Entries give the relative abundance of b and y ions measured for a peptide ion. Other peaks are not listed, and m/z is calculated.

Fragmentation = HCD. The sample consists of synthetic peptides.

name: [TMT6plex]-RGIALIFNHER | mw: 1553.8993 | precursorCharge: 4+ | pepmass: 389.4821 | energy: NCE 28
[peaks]
175.119:15 y1
193.639:2 b1++
221.114:31 y3++
222.150:2 b2++
278.135:7 y4++
304.162:29 y2
314.211:15 b4++
351.670:9 y5++
370.753:85 b5++
408.212:4 y6++
417.922:4 b9+++
427.295:100 b6++
441.220:34 y3
460.936:3 b10+++
464.754:2 y7++
500.829:30 b7++
555.263:25 y4
557.850:28 b8++
627.414:2 b4
702.332:9 y5
740.498:10 b5
815.416:1 y6
853.582:5 b6
//

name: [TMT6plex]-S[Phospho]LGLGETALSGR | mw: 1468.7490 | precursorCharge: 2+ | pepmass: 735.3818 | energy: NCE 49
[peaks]
175.119:100 y1
232.140:26 y2
319.172:31 y3
397.169:20 b1
432.257:15 y4
452.248:12 y9++
503.294:21 y5
567.274:17 b3
604.341:29 y6
680.358:6 b4
737.380:5 b5
790.405:11 y8
960.511:9 y10
1073.595:5 y11
//

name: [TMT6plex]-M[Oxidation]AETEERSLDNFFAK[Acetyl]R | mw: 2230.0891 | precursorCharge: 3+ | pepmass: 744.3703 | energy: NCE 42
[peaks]
175.119:100 y1
345.224:12 y2
377.206:5 b1
416.262:23 y3
448.243:3 b2
563.330:21 y4
577.285:5 b3
648.346:14 y10++
678.333:3 b4
710.398:15 y5
712.868:24 y11++
761.356:3 b11++
777.389:6 y12++
824.441:61 y6
827.913:8 y13++
892.434:2 y14++
927.953:14 y15++
939.468:18 y7
1052.552:10 y8
1139.584:17 y9
//

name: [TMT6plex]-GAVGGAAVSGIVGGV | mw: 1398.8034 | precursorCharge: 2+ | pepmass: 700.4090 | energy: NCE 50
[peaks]
118.086:9 y1
175.108:7 y2
232.129:6 y3
287.192:9 b1
358.229:28 b2
457.297:20 b3
514.319:14 b4
571.340:57 b5
642.377:100 b6
713.414:66 b7
812.483:11 b8
899.515:8 b9
956.536:5 b10
//

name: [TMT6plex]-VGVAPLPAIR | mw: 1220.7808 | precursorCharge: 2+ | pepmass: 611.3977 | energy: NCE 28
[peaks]
175.119:85 y1
329.239:100 b1
359.240:15 y3
386.260:22 b2
456.293:13 y4
485.328:61 b3
556.366:79 b4
569.377:10 y5
653.418:13 b5
666.430:61 y6
737.467:51 y7
766.502:75 b6
836.535:14 y8
863.555:15 b7
893.557:89 y9
934.592:20 b8
1047.676:31 b9
//

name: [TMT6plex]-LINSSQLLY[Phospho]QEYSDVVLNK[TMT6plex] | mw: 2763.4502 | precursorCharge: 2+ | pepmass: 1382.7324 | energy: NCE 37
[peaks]
343.254:100 b1
376.276:80 y1
456.338:66 b2
490.319:83 y2
570.381:58 b3
603.403:98 y3
657.413:36 b4
702.471:44 y4
744.445:36 b5
801.540:54 y5
872.504:66 b6
916.567:17 y6
985.588:75 b7
1003.599:27 y7
1098.672:60 b8
1166.662:23 y8
1295.704:13 y9
1341.702:17 b9
1423.763:15 y10
1469.760:8 b10
//

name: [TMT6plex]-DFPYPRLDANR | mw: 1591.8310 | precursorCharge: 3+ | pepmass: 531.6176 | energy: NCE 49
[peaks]
175.119:43 y1
289.162:3 y2
345.197:100 b1
360.199:47 y3
421.236:5 y7++
475.226:9 y4
492.266:100 b2
503.271:4 b6++
551.294:3 y9++
588.310:11 y5
589.318:12 b3
617.327:8 b8++
624.828:5 y10++
752.382:8 b4
1005.536:1 b6
//